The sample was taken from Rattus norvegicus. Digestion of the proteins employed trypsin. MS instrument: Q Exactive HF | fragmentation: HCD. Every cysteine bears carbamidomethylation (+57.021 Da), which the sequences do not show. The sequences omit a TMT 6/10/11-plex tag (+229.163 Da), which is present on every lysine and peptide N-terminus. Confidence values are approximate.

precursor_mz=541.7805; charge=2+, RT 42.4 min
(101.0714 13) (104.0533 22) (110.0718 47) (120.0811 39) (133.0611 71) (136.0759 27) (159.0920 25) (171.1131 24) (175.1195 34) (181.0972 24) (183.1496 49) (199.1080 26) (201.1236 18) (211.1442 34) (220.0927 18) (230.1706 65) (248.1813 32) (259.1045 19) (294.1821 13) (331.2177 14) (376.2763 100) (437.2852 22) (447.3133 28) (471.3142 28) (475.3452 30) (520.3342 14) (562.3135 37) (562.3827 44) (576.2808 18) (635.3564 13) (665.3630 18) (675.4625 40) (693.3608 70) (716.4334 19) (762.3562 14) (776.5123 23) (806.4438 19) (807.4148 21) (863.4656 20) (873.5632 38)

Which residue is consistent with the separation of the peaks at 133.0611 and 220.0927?
The interval measures 87.0316 and matches serine (S), residue mass 87.0320.

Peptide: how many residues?
A total of 8 residues.

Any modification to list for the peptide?
The answer is no.

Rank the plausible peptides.
  FGQMLGSN [98%]

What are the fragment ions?
101.0714 immonium Q
104.0533 immonium M
120.0811 immonium F
133.0611 y1
220.0927 y2
230.1706 tag ion
259.1045 y3-H2O
562.3135 b3
665.3630 a4
693.3608 b4
806.4438 b5
863.4656 b6

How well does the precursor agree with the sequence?
m/z calculated: 541.7787. Resulting error: +3.3 ppm.